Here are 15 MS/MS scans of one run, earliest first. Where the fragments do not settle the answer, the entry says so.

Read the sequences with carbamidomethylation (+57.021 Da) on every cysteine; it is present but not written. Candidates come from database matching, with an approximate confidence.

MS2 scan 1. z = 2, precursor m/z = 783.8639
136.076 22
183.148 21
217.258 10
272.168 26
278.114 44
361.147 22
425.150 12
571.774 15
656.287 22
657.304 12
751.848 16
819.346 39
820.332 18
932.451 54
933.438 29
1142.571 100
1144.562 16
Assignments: y2 +PR at 272.168, y5 +SCH at 656.287, y6 +Y at 819.346, y7 +L at 932.451, y9 +PI at 1142.571, b2 +YN at 278.114, b3 +M[+15.9949] at 425.150, b3-CH4SO at 361.147, imm Y at 136.076
Interpretation: YNM[+15.9949]PILYSCHPR
Match confidence: 99%

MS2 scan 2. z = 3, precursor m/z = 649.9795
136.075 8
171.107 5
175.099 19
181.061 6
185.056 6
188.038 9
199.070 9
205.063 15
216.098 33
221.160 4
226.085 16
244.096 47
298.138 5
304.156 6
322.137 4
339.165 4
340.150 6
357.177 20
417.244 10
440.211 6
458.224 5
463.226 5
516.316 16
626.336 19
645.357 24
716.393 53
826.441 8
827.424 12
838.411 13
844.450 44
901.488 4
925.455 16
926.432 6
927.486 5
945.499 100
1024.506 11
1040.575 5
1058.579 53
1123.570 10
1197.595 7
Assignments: y6 at 626.336, y8 +PD at 838.411, y9 +S at 925.455, y9²⁺ at 463.226, y10 +V at 1024.506, y11 +V at 1123.570, b2 +GM[+15.9949] at 205.063, imm Y at 136.075
Interpretation: GM[+15.9949]VGSDYVVVSPDHGGVTR
Match confidence: 90%

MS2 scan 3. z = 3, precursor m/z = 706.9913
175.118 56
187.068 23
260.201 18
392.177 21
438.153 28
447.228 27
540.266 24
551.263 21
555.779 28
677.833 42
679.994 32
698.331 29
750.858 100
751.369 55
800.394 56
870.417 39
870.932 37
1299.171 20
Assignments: y1 +R at 175.118, y4 +MAY at 540.266, y9²⁺ at 555.779, y12²⁺ +FKD at 750.858, y13²⁺ +V at 800.394, b2 +EG at 187.068
Interpretation: EGEGM[+15.9949]VFKDRDEAVMAYR
Match confidence: 90%

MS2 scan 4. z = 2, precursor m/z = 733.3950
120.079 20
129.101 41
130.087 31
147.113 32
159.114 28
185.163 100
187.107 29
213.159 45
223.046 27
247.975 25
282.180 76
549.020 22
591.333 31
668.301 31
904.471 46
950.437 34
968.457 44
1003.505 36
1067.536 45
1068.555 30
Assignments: y1 +K at 147.113, y5 at 591.333, y8 +ETM[+15.9949] at 968.457, y9 +V at 1067.536, b2 +VL at 213.159, y1-H2O at 129.101, y1-NH3 at 130.087, b3-H2O at 282.180, a2 at 185.163, int. SV-CO at 159.114, int. SV at 187.107
Interpretation: VLSVVETM[+15.9949]ETTLK
Match confidence: 90%

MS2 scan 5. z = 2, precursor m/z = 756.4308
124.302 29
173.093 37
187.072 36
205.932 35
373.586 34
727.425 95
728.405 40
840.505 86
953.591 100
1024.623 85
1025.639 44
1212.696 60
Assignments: y7 at 727.425, y8 +I at 840.505, y9 +I at 953.591, y10 +A at 1024.623, y12 +ST at 1212.696, b2 +EG at 187.072, int. TA at 173.093
Interpretation: EGISTAIIGRPNVGK
Match confidence: 90%

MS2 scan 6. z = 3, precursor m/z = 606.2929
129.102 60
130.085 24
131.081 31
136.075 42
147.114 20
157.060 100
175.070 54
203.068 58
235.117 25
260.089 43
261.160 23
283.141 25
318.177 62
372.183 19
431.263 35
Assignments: y1 +K at 147.114, y2 +N at 261.160, y2²⁺ at 131.081, y3 +G at 318.177, y4 +I at 431.263, b2 +SD at 203.068, b3 +G at 260.089, y1-H2O at 129.102, y1-NH3 at 130.085, a2 at 175.070, imm Y at 136.075
Interpretation: SDGAYAHQEWQLIGNK
Match confidence: 90%

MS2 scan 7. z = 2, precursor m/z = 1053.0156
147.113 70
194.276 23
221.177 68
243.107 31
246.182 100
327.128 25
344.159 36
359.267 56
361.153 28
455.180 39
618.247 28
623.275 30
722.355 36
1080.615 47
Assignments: y1 +K at 147.113, y2 +V at 246.182, y3 +I at 359.267, y9 at 1080.615, b3-H2O at 327.128, b4-H2O at 455.180, b5-H2O at 618.247, int. NQ at 243.107, int. TNQ at 344.159
Interpretation: ETNQYM[+15.9949]EIHDQELVIVK
Match confidence: 90%

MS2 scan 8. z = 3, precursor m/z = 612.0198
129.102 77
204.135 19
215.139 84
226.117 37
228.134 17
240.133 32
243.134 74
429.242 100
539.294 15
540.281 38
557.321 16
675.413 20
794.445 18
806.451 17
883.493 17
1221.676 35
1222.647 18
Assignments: y2 +GK at 204.135, y4 +PQ at 429.242, y8 at 883.493, y11 +PQL at 1221.676, b2 +IE at 243.134, y1-H2O at 129.102, y5-NH3 at 540.281, a2 at 215.139, int. PQ at 226.117, int. LN at 228.134
Interpretation: IELEKPQLNLVQPQGK
Match confidence: 90%

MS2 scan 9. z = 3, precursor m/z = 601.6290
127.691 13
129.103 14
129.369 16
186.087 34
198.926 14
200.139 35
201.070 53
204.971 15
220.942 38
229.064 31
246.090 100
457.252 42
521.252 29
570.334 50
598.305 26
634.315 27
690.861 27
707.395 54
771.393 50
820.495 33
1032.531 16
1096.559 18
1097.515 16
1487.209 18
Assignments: y5 at 521.252, y7 +HL at 771.393, b2 +MN at 246.090, y5-CH4SO at 457.252, y6-CH4SO at 570.334, y7-CH4SO at 707.395, y10-CH4SO at 1096.559, b2-NH3 at 229.064
Interpretation: MNIGQVM[+15.9949]ELHLGM[+15.9949]AAR
Match confidence: 60%
Other possibilities: something unlisted (confidence 40%)

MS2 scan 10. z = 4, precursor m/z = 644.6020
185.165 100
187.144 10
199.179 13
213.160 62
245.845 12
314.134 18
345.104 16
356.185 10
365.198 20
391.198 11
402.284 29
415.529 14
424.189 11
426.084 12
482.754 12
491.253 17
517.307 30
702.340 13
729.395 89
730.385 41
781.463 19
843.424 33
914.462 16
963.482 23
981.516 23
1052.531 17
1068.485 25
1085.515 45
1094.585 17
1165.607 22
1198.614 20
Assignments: y3 +KVR at 402.284, y4 +D at 517.307, y6 +PD at 729.395, y6²⁺ at 365.198, y7 +N at 843.424, y8 +A at 914.462, y10 +GN at 1085.515, y11 +I at 1198.614, b2 +VI at 213.160, y18-NH3²⁺ at 981.516, a2 at 185.165, int. PTD at 314.134
Interpretation: VIAPTDPDRVVTIIGNANPDDKVR
Match confidence: 90%

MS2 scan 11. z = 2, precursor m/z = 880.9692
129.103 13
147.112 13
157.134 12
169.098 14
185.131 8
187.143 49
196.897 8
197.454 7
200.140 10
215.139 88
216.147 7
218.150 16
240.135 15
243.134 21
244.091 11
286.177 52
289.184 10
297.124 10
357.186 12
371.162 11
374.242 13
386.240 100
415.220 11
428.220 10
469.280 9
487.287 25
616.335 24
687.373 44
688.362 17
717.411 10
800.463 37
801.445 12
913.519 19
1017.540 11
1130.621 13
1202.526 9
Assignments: y1 +K at 147.112, y3 +NI at 374.242, y6 +TLE at 717.411, y9 +TQA at 1017.540, y10 +L at 1130.621, b2 +EI at 243.134, y1-H2O at 129.103, a2 at 215.139, int. ATEL at 415.220
Interpretation: EISATELTQATLENIK
Match confidence: 90%
Probable second peptide in the scan: TLAIGGDNSSNDGVLENALIAETPAAK, 3+, precursor 881.11. Ions: y2 at 218.150, b3 at 286.177, y3 at 289.184, y4 at 386.240, y5 at 487.287, b13 at 1202.526

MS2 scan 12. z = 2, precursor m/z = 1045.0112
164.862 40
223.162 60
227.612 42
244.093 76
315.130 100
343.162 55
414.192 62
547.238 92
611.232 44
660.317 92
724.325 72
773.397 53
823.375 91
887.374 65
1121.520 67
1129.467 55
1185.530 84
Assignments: y5 at 611.232, y6 +I at 724.325, y7 +Y at 887.374, y10 +AQV at 1185.530, b3 +VDQ at 343.162, b4 +A at 414.192, y6-CH4SO at 660.317, y7-CH4SO at 823.375, b7-H2O at 773.397, int. DQA at 315.130
Interpretation: VDQAYTLLAQVYIM[+15.9949]DDSK
Match confidence: 90%

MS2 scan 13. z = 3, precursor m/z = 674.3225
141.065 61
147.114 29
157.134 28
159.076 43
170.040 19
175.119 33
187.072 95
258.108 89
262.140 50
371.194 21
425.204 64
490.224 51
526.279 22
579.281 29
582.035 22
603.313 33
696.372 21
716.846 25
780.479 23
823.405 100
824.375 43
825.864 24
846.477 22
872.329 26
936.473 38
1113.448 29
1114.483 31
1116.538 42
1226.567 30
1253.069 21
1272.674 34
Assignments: y1 +K at 147.114, y2 +D at 262.140, y3 +Y at 425.204, y12 at 1272.674, y13²⁺ +C at 716.846, b2 +AD at 187.072, b3 +A at 258.108, b4 +L at 371.194, a2 at 159.076
Interpretation: ADALSMCGVAHEVAAIYDK
Match confidence: 90%

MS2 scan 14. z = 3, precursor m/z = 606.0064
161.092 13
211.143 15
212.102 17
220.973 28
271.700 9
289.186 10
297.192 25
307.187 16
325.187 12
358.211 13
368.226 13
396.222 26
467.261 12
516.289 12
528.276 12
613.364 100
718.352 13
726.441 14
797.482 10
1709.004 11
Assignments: y3 +AAK at 289.186, y7 at 613.364, y7²⁺ at 307.187, y8 +L at 726.441, y9 +A at 797.482, b5-H2O at 528.276, a2 at 161.092, int. PL at 211.143, int. PGG at 212.102, int. LPGG at 325.187, int. PLF at 358.211, int. PGGIA at 396.222, int. PGGIAA at 467.261
Interpretation: TSPLFATMGIALPGGIAAK
Match confidence: 60%
Other possibilities: something unlisted (confidence 40%)

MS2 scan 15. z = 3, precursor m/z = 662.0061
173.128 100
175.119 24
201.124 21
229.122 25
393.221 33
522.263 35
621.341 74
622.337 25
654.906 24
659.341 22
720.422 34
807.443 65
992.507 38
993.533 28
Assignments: y1 +R at 175.119, y3 +FA at 393.221, y4 +E at 522.263, y5 +V at 621.341, y7 +SV at 807.443, b2 +TV at 201.124, b9 at 992.507, b6-H2O at 659.341, a2 at 173.128
Interpretation: TVEAYLESVNASVVEFAR
Match confidence: 90%

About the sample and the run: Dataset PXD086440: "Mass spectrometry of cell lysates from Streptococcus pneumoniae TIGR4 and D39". Species listed for the study: Streptococcus pneumoniae TIGR4 and Streptococcus pneumoniae D39. Filtered lysates separated on Superdex 75 SEC; fractions 4-5 concentrated (10 kDa cutoff), run on 12% SDS-PAGE, Coomassie-stained bands excised and trypsin-digested; LC-MS/MS on Q Exactive HF. Sample conditions: strain: TIGR4; genotype: wild type; material: cell lysate; extract: size-exclusion fractions 4-5, >10 kDa, SDS-PAGE band. Digestion of the proteins employed trypsin. Instrument used: Q Exactive HF.